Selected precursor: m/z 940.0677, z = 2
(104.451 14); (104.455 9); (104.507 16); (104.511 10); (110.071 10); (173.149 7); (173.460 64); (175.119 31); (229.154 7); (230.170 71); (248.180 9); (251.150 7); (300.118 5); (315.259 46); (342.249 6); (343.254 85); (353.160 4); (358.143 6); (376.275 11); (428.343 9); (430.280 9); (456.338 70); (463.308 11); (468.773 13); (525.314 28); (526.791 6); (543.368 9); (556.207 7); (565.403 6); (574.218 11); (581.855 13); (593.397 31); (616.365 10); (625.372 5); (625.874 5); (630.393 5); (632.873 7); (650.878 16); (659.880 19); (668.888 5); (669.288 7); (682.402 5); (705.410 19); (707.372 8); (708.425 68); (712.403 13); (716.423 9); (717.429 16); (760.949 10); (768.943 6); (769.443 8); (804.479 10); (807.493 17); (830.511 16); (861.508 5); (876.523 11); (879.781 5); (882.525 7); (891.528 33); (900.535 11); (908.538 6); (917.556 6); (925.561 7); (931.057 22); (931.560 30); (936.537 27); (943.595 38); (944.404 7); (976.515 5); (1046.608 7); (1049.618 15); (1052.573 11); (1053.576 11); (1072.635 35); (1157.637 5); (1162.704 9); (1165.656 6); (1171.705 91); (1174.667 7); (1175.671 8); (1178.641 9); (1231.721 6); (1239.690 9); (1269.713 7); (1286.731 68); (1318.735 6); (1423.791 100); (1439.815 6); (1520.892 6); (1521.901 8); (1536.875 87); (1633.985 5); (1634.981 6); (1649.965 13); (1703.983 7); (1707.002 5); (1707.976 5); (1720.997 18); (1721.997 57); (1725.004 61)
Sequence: (tmt)-ILHDVELLSSLALAR
Posterior probability: 99%
Calculated mass: 1878.1141 Da
Intensity explained: 65%
Bond coverage: 14 of 14
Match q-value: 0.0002
Source protein: Alpha-mannosidase 2C1 (MAN2C1, Q9NTJ4)
Protein's organism: Homo sapiens
Marked peaks:
1423.791 → y13
1171.705 → y11
1536.875 → y14
343.254 → b1
230.170 → whole tag
456.338 → b2
708.425 → b4
1286.731 → y12
315.259 → a1
943.595 → y9
1072.635 → y10
593.397 → b3
175.119 → y1
931.560 → precursor-NH3 2+
525.314 → b7 2+
936.537 → b6
931.057 → precursor-H2O 2+
659.880 → b10-H2O 2+
807.493 → b5
717.429 → y7
830.511 → y8
1049.618 → b7
712.403 → y13 2+
581.855 → b8 2+
616.365 → b9-H2O 2+
760.949 → b12 2+
110.071 → imm(H)
430.280 → y4
428.343 → a2
716.423 → b11-H2O 2+
1162.704 → b8
1521.901 → b12 M+1
769.443 → y14 2+ M+1
251.150 → int. LH
1269.713 → y12-NH3
1231.721 → b9-H2O
908.538 → a6
1634.981 → b13 M+1
565.403 → a3
1520.892 → b12
768.943 → y14 2+
625.874 → b9 2+ M+1
630.393 → y6
625.372 → b9 2+
1633.985 → b13
668.888 → b10 2+

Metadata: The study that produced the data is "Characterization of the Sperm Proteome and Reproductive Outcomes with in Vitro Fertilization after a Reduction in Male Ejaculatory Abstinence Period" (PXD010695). Origin (species): Homo sapiens. Experimental condition: material: sperm from semen; clinical group: normal. The digest was prepared with trypsin. Measured on Orbitrap Fusion (HCD).